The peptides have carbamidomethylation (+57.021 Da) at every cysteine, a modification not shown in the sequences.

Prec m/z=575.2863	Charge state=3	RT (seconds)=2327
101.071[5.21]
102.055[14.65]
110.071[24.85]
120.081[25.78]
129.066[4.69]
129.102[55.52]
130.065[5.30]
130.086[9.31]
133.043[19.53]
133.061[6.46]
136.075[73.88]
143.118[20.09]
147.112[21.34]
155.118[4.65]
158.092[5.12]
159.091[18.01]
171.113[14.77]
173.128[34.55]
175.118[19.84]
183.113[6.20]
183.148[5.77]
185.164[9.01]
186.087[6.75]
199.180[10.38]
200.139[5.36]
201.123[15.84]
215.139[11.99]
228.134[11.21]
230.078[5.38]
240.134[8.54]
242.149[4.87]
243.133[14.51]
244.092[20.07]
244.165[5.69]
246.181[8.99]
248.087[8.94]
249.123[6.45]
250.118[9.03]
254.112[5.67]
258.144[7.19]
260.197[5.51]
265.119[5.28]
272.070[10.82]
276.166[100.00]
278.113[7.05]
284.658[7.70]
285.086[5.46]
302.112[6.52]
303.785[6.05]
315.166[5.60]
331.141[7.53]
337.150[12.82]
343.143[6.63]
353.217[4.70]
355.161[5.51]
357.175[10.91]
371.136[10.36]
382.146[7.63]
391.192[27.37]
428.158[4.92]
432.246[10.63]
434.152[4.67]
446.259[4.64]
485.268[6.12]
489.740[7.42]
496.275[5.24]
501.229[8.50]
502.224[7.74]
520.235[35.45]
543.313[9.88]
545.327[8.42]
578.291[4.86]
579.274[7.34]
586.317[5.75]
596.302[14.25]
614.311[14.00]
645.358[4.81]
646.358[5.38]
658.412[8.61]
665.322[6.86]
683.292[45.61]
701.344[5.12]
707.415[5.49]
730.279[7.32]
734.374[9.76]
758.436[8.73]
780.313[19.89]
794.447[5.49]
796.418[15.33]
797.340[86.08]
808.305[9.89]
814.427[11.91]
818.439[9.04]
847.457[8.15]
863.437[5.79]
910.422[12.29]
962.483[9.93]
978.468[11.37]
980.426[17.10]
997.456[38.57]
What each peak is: 175.118 = y1, 276.166 = y2, 391.192 = y3, 520.235 = y4, 683.292 = y5, 797.340 = y6, 910.422 = y7, 997.456 = y8, 258.144 = b2, 501.229 = b4, 614.311 = b5, 814.427 = b7, 158.092 = y1-17, 502.224 = y4-18, 780.313 = y6-17, 980.426 = y8-17, 240.134 = b2-18, 355.161 = b3-18, 596.302 = b5-18, 796.418 = b7-18, 102.055 = a1, 586.317 = a5, 173.128 = int(LS-28), 183.113 = int(LS-18), 200.139 = int(IN-28), 201.123 = int(LS), 228.134 = int(IN), 242.149 = int(QI), 244.092 = int(DQ), 250.118 = int(NY-28), 278.113 = int(NY), 315.166 = int(SIN), 357.175 = int(DQI), 485.268 = int(KDQI), 101.071 = imm Q, 136.075 = imm Y
Plausible peptides:
1) EKDQILSINYEDTR (almost certain, 99%)
Modifications: none | Precursor neutral mass: 1722.837 Da | Residues the ladder does not order: E1-K2, D3-Q4

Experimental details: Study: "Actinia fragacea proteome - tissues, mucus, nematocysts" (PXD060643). Sampled organism(s): Actinia fragacea. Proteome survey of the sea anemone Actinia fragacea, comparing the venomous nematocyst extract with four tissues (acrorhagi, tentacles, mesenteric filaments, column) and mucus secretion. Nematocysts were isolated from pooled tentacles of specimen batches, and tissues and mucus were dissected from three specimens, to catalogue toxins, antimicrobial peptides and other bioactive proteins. Conditions of this sample: extract: SDT buffer protein extract, trypsin digest. Proteins were proteolysed with trypsin. The spectra come from Q Exactive HF, and fragmentation was by HCD.